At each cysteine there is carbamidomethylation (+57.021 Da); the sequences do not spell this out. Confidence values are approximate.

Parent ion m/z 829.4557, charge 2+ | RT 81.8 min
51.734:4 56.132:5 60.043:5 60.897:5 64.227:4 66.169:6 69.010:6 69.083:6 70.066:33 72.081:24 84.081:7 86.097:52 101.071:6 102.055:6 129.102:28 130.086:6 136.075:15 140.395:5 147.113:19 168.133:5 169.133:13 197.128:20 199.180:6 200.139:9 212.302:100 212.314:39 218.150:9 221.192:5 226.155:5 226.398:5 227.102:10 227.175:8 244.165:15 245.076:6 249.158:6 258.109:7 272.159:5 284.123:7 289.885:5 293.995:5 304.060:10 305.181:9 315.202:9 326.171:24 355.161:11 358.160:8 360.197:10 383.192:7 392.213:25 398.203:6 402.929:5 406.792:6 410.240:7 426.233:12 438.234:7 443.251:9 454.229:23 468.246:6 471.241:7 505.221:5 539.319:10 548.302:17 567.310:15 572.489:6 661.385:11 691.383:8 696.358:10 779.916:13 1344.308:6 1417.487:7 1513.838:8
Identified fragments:
* 147.113 = y1 +K
* 218.150 = y2 +A
* 305.181 = y3 +S
* 392.213 = y4 +S
* 548.302 = y6 +GV
* 661.385 = y7 +I
* 779.916 = y16++
* 197.128 = b2 +VP
* 326.171 = b3 +E
* 383.192 = b4 +G
* 454.229 = b5 +A
* 567.310 = b6 +L
* 696.358 = b7 +E
* 129.102 = y1-H2O
* 130.086 = y1-NH3
* 200.139 = y2-H2O
* 169.133 = a2
* 426.233 = a5
* 539.319 = a6
* 258.109 = EGA internal
* 284.123 = PEG internal
* 355.161 = PEGA internal
* 468.246 = PEGAL internal
* 60.043 = imm. S
* 70.066 = imm. P
* 72.081 = imm. V
* 84.081 = imm. K-NH3
* 86.097 = imm. L/I
* 102.055 = imm. E
Ranked matches:
* VPEGALETTVIGVSSAK: firm
Error: +2.1 ppm; Share of listed intensity explained: 51%; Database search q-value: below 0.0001; Protein: Peptidase S9 prolyl oligopeptidase catalytic domain-containing protein (CNAG_07337, J9VE99); Residues: 255-271; Organism: Cryptococcus neoformans; Residues the ladder does not order: T8-V10, G12-V13

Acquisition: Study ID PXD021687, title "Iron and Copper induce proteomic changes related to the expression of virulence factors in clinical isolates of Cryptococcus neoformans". Origin (species): Cryptococcus neoformans VNI. Recorded for this sample: strain: clinical isolate 2807 (VNI); material: cytoplasmic protein extract of yeast cells; medium: minimal medium. Peptides were generated by digestion with trypsin. Mass spectrometer used: Q Exactive HF.